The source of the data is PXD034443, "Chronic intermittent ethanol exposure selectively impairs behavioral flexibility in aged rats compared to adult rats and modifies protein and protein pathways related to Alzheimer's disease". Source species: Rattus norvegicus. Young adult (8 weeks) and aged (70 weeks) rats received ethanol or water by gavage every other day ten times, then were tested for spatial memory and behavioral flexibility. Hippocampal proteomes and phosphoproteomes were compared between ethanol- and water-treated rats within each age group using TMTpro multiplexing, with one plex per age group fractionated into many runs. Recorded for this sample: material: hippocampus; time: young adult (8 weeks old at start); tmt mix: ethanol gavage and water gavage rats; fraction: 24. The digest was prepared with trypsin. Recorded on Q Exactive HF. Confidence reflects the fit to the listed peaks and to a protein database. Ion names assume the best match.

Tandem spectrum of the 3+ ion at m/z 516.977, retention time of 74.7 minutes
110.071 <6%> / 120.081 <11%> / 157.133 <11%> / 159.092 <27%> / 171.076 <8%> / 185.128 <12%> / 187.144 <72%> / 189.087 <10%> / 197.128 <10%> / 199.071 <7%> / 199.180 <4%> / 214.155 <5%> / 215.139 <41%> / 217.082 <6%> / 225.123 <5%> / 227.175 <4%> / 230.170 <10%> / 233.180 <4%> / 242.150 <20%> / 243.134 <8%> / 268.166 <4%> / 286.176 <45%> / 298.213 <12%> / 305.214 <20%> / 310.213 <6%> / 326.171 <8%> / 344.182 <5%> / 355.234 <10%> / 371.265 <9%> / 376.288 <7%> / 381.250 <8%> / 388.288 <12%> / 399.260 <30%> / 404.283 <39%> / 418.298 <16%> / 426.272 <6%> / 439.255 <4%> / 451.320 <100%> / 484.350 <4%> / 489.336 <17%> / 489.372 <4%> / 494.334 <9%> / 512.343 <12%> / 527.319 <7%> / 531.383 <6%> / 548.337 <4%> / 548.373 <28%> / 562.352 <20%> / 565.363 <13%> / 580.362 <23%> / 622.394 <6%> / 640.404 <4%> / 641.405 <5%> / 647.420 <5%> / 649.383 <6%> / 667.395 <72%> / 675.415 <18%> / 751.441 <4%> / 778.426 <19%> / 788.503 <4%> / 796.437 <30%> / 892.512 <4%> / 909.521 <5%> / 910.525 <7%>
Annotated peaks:
* 451.320 = y1
* 187.144 = a2
* 667.395 = y3
* 286.176 = b3
* 215.139 = b2
* 399.260 = b4
* 796.437 = y4
* 580.362 = y2
* 562.352 = y2-H2O
* 305.214 = intact tag
* 242.150 = LQ internal
* 778.426 = y4-H2O
* 185.128 = LA internal
* 512.343 = b5
* 298.213 = LAI internal
* 157.133 = LA-CO internal
* 197.128 = b2-H2O
* 189.087 = ES-CO internal
* 355.234 = ILQ internal
* 371.265 = a4
* 494.334 = b5-H2O
* 381.250 = b4-H2O
* 243.134 = IE internal
* 199.071 = ES-H2O internal
* 426.272 = AILQ internal
* 622.394 = b6-H2O
* 217.082 = ES internal
* 649.383 = y3-H2O
* 909.521 = y5
* 214.155 = LQ-CO internal
* 225.123 = IE-H2O internal
* 199.180 = IL-CO internal
* 484.350 = a5
* 227.175 = IL internal
* 640.404 = b6
* 268.166 = b3-H2O
Possible peptides:
* TLAILQIESEK(tmtpro), 99%
Molecular formula: C63[13C]7H122N14[15N]2O22
Bond coverage: 9 of 10
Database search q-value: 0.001
Taxon: Rattus norvegicus
Neutral mass: 1547.909 Da
Stretches of unproven order: T1-L2